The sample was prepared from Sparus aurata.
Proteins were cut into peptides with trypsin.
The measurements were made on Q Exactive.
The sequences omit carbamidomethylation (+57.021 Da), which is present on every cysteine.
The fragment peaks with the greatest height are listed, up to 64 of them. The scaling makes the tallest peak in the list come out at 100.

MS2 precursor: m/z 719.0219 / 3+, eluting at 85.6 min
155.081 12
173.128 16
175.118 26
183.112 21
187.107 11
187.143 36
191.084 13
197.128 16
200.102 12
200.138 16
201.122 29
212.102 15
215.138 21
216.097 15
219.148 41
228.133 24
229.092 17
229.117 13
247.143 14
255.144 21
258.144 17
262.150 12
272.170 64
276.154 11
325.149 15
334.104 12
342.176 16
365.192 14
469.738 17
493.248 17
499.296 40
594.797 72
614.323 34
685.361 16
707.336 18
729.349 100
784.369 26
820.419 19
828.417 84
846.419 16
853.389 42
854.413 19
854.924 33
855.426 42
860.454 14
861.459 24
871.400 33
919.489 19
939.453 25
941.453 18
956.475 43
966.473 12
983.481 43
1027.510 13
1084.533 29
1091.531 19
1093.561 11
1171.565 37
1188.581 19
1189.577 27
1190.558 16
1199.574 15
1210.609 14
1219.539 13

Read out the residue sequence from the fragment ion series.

Precursor record: m/z 719.0219 | charge 3+ | neutral mass 2154.044 Da.

Reading the y ions from the C-terminus, with water plus a proton (19.018) as the start:
y1 175.118: +156.100 = R
y2 272.170: +97.052 = P
y4 499.296: +227.126 = perhaps A + R, or L/I + N, or Q + V (order unknown)
y5 614.323: +115.027 = D
y6 729.349: +115.026 = D
y7 828.417: +99.068 = V
y8 956.475: +128.058 = Q
y9 1027.510: +71.035 = A
y10 1084.533: +57.023 = G
y11 1171.565: +87.032 = S
MH+ minus the last y ion: 983.49 = unidentified residues

b ladder (N-terminus first), start = proton (1.007):
b2 228.133: +227.126 = perhaps A + R, or L/I + N, or Q + V (order unknown)
b3 365.192: +137.059 = H
b4 493.248: +128.056 = Q
b 784.369: +291.121 = perhaps Q + Y (order unknown)
b 871.400: +87.031 = S
b 1199.574: +328.174 = unidentified residues

Across the two ladders, b 871.400 to the complement of y 1171.565: 113.09 = L/I

What the steps support is [227.126 Da]HQ[291.121 Da]SLSGAQVDD[227.126 Da]PR; they leave the rest open. L stands for leucine or isoleucine, which have the same mass.

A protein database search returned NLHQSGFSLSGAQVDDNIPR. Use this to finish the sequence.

227.126 Da is NL, whose residues add up to 227.127.
291.121 Da is SGF, whose residues add up to 291.122.
227.126 Da is NI, whose residues add up to 227.127.
Peptide mass: 2154.045 Da (calculated).

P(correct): 99%
Ions assigned: y6 729.349, y7 828.417, y2 272.170, y8 956.475, b8-H2O 853.389, y4 499.296, y11 1171.565, y5 614.323, b8 871.400, int. SL 201.122, y10 1084.533, b7 784.369, y1 175.118, y8-NH3 939.453, b2 228.133, y2-NH3 255.144, int. SL-H2O 183.112, int. LSG 258.144, b4 493.248, y8-H2O^2+ 469.738, a2 200.138, int. SL-CO 173.128, int. QS 216.097, b12 1199.574, b3 365.192, y9 1027.510, b9-H2O 966.473, int. AQ 200.102
Apparently also in the isolation window: INGGIYLM[Oxidation]IDNAK, charge 2, m/z 719.38; its peaks: b4 342.176, y6 707.336, y7 820.419, y8 983.481, y11 1210.609